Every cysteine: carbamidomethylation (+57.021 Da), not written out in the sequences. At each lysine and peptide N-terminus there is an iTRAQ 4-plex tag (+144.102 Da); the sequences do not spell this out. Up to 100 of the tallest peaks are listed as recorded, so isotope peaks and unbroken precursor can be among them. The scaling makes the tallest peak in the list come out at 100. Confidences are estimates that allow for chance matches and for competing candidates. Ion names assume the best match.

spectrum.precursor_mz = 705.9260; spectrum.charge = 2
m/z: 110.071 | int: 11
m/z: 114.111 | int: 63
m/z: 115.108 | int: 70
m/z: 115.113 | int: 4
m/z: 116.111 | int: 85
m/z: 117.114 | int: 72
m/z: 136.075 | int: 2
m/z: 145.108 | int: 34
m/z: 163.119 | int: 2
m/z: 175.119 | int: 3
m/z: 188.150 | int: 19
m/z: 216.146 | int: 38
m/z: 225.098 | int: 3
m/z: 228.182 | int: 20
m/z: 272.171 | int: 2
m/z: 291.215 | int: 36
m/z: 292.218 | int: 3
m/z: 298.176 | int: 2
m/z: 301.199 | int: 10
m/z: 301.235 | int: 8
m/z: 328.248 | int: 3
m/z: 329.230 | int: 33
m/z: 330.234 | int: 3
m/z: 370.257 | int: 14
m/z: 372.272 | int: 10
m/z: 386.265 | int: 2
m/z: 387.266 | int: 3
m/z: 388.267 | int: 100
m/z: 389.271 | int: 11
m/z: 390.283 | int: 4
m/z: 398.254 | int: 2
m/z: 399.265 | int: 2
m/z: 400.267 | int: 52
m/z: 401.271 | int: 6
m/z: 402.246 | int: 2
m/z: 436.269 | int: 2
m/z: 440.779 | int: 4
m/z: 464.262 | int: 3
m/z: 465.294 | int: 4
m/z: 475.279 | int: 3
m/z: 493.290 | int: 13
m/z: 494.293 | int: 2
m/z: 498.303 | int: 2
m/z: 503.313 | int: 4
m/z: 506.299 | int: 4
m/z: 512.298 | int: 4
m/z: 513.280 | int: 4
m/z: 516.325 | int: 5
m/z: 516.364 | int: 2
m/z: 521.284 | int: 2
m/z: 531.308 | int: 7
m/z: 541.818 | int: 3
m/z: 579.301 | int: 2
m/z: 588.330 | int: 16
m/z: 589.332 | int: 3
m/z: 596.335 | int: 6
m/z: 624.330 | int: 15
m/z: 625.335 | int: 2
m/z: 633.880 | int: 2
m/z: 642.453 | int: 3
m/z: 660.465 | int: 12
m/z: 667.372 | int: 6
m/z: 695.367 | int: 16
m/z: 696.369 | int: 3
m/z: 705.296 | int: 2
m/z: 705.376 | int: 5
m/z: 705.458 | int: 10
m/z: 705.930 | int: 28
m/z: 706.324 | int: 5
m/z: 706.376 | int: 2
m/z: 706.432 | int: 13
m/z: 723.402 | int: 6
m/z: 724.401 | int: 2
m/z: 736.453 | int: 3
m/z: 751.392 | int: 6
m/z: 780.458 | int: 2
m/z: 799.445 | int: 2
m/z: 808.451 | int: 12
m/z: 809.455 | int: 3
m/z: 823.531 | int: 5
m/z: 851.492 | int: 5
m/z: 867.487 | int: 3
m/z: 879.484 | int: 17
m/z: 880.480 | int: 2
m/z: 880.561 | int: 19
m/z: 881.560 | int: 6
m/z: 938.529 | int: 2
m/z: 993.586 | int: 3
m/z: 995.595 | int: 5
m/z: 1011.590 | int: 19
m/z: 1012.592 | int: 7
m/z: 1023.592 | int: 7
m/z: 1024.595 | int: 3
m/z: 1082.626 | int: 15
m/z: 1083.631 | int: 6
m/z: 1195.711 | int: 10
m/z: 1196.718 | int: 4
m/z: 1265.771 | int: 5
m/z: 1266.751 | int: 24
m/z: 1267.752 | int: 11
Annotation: y1 +K at 291.215 | y2 +P at 388.267 | y3 +K at 660.465 | y4 +Y at 823.531 | y5++ +G at 440.779 | y6 +M at 1011.590 | y6++ at 506.299 | y7 +A at 1082.626 | y7++ at 541.818 | y8 +L at 1195.711 | b1 +A at 216.146 | b2 +L at 329.230 | b3 +A at 400.267 | b4 +M at 531.308 | b5 +G at 588.330 | b6 +Y at 751.392 | b7 +K at 1023.592 | b7++ at 512.298 | y2-H2O at 370.257 | y3-H2O at 642.453 | a1 at 188.150 | a2 at 301.235 | a3 at 372.272 | a4 at 503.313 | a6 at 723.402 | a7 at 995.595 | p++ at 705.930 | int YK at 436.269 | int GYK at 493.290 | int MGYK at 624.330 | immonium Y at 136.075 | cleaved tag at 145.108 | tag reporter at 114.111 | tag reporter at 115.108 | tag reporter at 115.113 | tag reporter at 116.111 | tag reporter at 117.114 | y1 M+1 at 292.218 | b2 M+1 at 330.234 | y2 M+1 at 389.271 | b3 M+1 at 401.271 | int GYK M+1 at 494.293 | b5 M+1 at 589.332 | int MGYK M+1 at 625.335 | p++ M+1 at 706.432 | a6 M+1 at 724.401 | y6 M+1 at 1012.592 | b7 M+1 at 1024.595 | y7 M+1 at 1083.631 | y8 M+1 at 1196.718
Top candidate: ALAMGYKPK (confidence 99%)
Error: -3.9 ppm
Protein match: Trifunctional enzyme subunit beta, mitochondrial (Hadhb, Q99JY0)
Measured neutral mass: 1409.837 Da

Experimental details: Organism(s): Mus musculus. Sample details: material: sperm; itraq mix: Cmtm4 knockout and wild type. The digesting enzyme was trypsin. The experiment used Q Exactive as its mass spectrometer.